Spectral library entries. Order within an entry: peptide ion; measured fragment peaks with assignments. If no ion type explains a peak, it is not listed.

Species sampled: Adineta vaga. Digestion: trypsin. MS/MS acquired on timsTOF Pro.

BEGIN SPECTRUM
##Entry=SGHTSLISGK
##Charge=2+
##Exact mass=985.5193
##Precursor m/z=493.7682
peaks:
822.423 (13) b9-H2O / 765.389 (29) b8-H2O / 705.414 (100) y7 / 696.367 (28) b7 / 668.369 (11) a7 / 604.365 (45) y6 / 583.285 (39) b6 / 565.273 (70) b6-H2O / 555.288 (15) a6 / 517.335 (17) y5 /
484.763 (54) p-H2O++ / 470.203 (26) b5 / 452.191 (35) b5-H2O / 450.251 (18) y9++ / 441.247 (21) y9-H2O++ / 439.232 (15) HTSL internal / 421.740 (43) y8++ / 412.739 (35) y8-H2O++ / 404.247 (25) y4 / 383.169 (32) b4 /
302.173 (18) TSL internal / 291.168 (58) y3 / 282.122 (15) b3 / 264.111 (25) b3-H2O
END SPECTRUM
How sure: 99%